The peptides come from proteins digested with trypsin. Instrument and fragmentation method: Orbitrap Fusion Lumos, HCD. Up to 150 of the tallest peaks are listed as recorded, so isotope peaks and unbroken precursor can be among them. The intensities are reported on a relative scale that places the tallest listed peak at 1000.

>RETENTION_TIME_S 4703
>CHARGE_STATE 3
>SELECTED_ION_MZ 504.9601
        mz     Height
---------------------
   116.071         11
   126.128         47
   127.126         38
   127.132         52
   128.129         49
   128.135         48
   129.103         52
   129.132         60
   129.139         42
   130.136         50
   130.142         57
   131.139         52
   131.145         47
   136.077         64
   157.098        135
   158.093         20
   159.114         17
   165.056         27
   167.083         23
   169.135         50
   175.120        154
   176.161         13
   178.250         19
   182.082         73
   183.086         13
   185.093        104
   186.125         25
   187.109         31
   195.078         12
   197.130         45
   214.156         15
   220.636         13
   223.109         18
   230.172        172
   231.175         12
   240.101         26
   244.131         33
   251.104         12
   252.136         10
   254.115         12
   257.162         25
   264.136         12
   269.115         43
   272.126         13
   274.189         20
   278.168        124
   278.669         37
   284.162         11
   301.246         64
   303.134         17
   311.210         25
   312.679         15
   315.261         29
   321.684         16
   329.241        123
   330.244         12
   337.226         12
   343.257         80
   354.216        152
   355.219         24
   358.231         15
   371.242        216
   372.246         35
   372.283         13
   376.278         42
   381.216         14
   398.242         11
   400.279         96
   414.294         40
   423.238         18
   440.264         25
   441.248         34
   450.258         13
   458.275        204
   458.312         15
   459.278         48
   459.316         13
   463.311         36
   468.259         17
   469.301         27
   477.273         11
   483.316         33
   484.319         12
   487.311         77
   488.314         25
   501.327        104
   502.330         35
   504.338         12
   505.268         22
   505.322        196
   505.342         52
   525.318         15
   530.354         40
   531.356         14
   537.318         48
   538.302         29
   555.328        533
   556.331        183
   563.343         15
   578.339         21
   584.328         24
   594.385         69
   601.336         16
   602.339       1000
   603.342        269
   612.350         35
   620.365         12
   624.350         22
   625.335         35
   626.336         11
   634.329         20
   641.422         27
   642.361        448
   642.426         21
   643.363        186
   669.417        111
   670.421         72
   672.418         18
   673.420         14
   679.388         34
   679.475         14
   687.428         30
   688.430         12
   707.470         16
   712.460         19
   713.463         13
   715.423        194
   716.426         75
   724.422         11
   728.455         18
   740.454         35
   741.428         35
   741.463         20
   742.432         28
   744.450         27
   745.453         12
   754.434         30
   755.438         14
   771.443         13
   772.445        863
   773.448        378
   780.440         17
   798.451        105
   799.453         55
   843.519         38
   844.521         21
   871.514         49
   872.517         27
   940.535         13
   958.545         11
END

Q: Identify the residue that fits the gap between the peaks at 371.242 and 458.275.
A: Here the gap is 87.033, a match for serine (S) with its residue mass of 87.032.

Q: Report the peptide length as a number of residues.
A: Number of residues: 13.

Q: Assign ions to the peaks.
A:
126.128: reporter
127.126: reporter
127.132: reporter
128.129: reporter
128.135: reporter
129.103: int. GV-CO
129.132: reporter
129.139: reporter
130.136: reporter
130.142: reporter
131.139: reporter
131.145: reporter
157.098: int. GV
158.093: y1-NH3
159.114: int. VS-CO
167.083: int. SP-H2O
169.135: int. PV-CO
175.120: y1
185.093: int. SP
186.125: y3++
187.109: int. VS
197.130: int. PV
220.636: y4-H2O++
230.172: cleaved tag
231.175: cleaved tag isotope
244.131: int. GVS
254.115: int. SPS-H2O
257.162: y2-NH3
272.126: int. SPS
274.189: y2
278.168: y5++
278.669: y5++ isotope
284.162: int. VSP
301.246: a1
312.679: y6-H2O++
321.684: y6++
329.241: b1
330.244: b1 isotope
354.216: y3-NH3
355.219: y3-NH3 isotope
371.242: y3
372.246: y3 isotope
372.283: a2
381.216: int. PSPV
400.279: b2
440.264: y4-H2O
441.248: y4-NH3
458.275: y4
459.278: y4 isotope
469.301: b3-H2O
487.311: b3
488.314: b3 isotope
537.318: y5-H2O
538.302: y5-NH3
555.328: y5
556.331: y5 isotope
584.328: b4-H2O
602.339: b4
603.342: b4 isotope
624.350: y6-H2O
625.335: y6-NH3
626.336: y6-NH3 isotope
642.361: y6
643.363: y6 isotope
687.428: a5
688.430: a5 isotope
715.423: b5
716.426: b5 isotope
741.428: y7
742.432: y7 isotope
744.450: a6
745.453: a6 isotope
754.434: b6-H2O
755.438: b6-H2O isotope
772.445: b6
773.448: b6 isotope
780.440: y8-H2O
798.451: y8
799.453: y8 isotope
843.519: a7
844.521: a7 isotope
871.514: b7
872.517: b7 isotope
940.535: b8-H2O
958.545: b8

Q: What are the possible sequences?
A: [TMT6plex]-VASDLGVSPSPVR, 0.99

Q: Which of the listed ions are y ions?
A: y1, y2, y3, y4, y5, y6, y7 and y8.

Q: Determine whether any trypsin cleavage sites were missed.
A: There are none.

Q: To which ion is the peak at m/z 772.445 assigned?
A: Identity of m/z 772.445: b6 - the first 6 residues (VASDLG), charge 1+.

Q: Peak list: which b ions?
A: b1, b2, b3, b4, b5, b6, b7 and b8.